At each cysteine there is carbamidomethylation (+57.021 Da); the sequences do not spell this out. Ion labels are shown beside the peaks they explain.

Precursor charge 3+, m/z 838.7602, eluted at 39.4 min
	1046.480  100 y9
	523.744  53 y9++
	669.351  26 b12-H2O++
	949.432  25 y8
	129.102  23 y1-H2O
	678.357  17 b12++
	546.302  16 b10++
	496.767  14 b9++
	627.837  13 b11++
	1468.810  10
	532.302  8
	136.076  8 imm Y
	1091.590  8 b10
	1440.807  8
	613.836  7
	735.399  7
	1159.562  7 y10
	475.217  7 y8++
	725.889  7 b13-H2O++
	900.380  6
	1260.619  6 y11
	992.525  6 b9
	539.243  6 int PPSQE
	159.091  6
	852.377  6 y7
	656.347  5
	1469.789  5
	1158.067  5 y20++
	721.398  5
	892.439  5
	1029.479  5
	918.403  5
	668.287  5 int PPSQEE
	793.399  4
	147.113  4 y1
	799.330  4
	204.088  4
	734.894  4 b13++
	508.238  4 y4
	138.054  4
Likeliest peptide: AKGQPREPQVYTLPPSQEEMTK
Posterior probability: 90%
Theoretical neutral mass: 2513.2584 Da | Precursor error: +0.1 ppm | Intensity explained: 79% | Bonds covered: 10 of 21 | From protein: Immunoglobulin heavy constant gamma 4 (IGHG4, P01861) | Protein positions: 219-240 | Taxon: Homo sapiens | Measured neutral mass: 2513.259 Da | Order not fixed by the main ion series: A1-K2, G3-Q9, S16-E18, E19-T21

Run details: The sample material stems from Homo sapiens. Experimental condition: material: L-PRF conditioned medium; extract: conditioned medium, 3 kDa ultrafiltration. Enzyme: trypsin. The peptide ions were fragmented by HCD; the mass spectrometer was LTQ Orbitrap Elite.